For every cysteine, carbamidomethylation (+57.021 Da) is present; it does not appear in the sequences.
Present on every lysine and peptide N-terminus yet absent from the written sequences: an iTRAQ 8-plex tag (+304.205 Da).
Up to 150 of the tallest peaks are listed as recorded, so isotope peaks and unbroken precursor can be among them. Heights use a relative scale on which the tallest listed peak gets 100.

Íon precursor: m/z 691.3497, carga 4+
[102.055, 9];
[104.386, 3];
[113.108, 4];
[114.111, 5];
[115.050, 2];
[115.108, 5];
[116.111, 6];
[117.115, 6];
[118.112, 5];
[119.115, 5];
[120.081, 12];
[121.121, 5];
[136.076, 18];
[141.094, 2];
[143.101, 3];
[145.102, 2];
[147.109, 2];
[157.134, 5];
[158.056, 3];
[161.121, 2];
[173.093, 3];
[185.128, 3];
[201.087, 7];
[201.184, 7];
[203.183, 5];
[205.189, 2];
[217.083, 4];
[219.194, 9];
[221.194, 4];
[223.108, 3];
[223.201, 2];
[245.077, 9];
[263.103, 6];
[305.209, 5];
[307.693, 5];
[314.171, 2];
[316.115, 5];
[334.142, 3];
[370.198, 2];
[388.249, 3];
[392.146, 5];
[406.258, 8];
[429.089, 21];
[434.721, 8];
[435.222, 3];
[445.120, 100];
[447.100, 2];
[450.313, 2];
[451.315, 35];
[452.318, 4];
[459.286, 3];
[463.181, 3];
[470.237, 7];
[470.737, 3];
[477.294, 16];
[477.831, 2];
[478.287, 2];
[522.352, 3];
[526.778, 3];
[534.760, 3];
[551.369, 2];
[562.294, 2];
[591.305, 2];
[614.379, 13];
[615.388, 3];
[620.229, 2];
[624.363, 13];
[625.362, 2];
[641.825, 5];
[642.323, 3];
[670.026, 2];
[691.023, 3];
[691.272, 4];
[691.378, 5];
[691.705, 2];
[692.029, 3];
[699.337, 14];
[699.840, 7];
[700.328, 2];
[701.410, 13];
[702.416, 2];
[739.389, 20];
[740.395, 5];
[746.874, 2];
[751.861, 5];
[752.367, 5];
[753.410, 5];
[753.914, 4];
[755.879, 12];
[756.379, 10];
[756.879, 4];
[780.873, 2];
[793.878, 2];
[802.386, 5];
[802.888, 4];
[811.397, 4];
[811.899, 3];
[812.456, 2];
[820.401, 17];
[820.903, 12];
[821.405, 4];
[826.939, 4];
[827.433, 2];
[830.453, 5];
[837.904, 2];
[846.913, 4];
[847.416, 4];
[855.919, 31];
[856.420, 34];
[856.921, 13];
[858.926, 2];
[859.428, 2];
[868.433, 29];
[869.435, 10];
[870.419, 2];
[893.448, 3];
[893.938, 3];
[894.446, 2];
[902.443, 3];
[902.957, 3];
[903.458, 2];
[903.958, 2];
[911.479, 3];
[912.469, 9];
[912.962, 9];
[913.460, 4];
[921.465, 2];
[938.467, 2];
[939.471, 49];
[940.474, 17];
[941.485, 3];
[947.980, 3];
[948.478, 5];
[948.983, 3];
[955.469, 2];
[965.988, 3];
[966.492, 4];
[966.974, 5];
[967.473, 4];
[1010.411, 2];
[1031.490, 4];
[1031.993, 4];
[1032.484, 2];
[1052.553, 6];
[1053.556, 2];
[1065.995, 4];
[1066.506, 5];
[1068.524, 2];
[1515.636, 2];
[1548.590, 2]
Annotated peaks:
y1: 451.32
y2: 614.38
y2²⁺: 307.69
y3: 701.41
y4: 830.45
y6²⁺: 534.76
y7²⁺: 591.31
y8²⁺: 641.83
y9²⁺: 699.34
y10²⁺: 755.88
y11²⁺: 820.40
y12²⁺: 855.92
y14²⁺: 947.98
b1: 406.26
b2: 477.29
b3: 624.36
b4: 739.39
b5: 868.43
b6: 939.47
b7: 1052.55
y10-H2O²⁺: 746.87
y11-H2O²⁺: 811.40
y12-H2O²⁺: 846.91
b2-H2O: 459.29
b6-H2O: 921.47
a6: 911.48
AI-CO internal: 157.13
EA-CO internal: 173.09
AI internal: 185.13
EA internal: 201.09
DT internal: 217.08
DE internal: 245.08
FD internal: 263.10
EAI internal: 314.17
DEA internal: 316.12
AFD internal: 334.14
FDE internal: 392.15
AFDE internal: 463.18
immonium E: 102.06
immonium Y: 136.08
whole tag: 305.21
reporter: 113.11
reporter: 114.11
reporter: 115.11
reporter: 116.11
reporter: 117.12
reporter: 118.11
reporter: 119.12
reporter: 121.12
y1+i: 452.32
y2+i: 615.39
b3+i: 625.36
y8²⁺+i: 642.32
y9²⁺+i: 699.84
y3+i: 702.42
b4+i: 740.40
y10²⁺+i: 756.38
y10²⁺+2i: 756.88
y11-H2O²⁺+i: 811.90
y11²⁺+i: 820.90
y11²⁺+2i: 821.41
y12-H2O²⁺+i: 847.42
y12²⁺+i: 856.42
y12²⁺+2i: 856.92
b5+i: 869.44
b6+i: 940.47
b6+2i: 941.49
y14²⁺+i: 948.48
y14²⁺+2i: 948.98
b7+i: 1053.56
ID: TAFDEAIAELDTLSEESYK with a sodium ion in place of a proton (+21.982 Da); the site is not settled (fairly high)

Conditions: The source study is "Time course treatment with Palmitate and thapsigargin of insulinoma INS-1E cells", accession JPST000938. The sample under study is from Rattus rattus. Experimental condition: material: INS-1E insulinoma cells; strain: INS-1E. Peptides were generated by digestion with trypsin. Fragmentation: HCD; instrument: LTQ Orbitrap Velos.